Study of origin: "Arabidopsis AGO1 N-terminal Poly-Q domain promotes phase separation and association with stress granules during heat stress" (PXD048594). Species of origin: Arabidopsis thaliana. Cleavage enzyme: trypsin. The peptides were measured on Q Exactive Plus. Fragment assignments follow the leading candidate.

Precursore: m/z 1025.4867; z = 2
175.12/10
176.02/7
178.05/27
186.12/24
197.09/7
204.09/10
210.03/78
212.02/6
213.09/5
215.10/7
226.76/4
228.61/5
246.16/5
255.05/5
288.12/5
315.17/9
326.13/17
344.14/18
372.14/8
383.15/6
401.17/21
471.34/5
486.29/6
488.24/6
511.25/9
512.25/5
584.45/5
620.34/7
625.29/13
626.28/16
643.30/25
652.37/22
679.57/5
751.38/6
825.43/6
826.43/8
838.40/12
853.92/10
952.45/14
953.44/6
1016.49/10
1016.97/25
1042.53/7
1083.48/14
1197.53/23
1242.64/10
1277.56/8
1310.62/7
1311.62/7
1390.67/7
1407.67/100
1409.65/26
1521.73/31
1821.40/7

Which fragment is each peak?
[(175.12, "y1"), (186.12, "internal GK"), (197.09, "b2-H2O"), (215.10, "b2"), (246.16, "y2"), (288.12, "internal TEG"), (315.17, "internal EGK"), (326.13, "b3-H2O"), (344.14, "b3"), (383.15, "b4-H2O"), (401.17, "b4"), (511.25, "b5-H2O"), (620.34, "y6"), (625.29, "b6-H2O"), (626.28, "b6-NH3"), (643.30, "b6"), (751.38, "y7"), (838.40, "y8"), (853.92, "y16^2"), (952.45, "y9"), (1016.49, "parent-H2O^2"), (1016.97, "parent-NH3^2"), (1083.48, "y10"), (1197.53, "y11"), (1310.62, "y12"), (1311.62, "y12 iso1"), (1390.67, "y13-NH3"), (1407.67, "y13"), (1521.73, "y14")]

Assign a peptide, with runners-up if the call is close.
[+42.0106]-ATEGKNPINMNSMSSSLAR
Confidence: very strong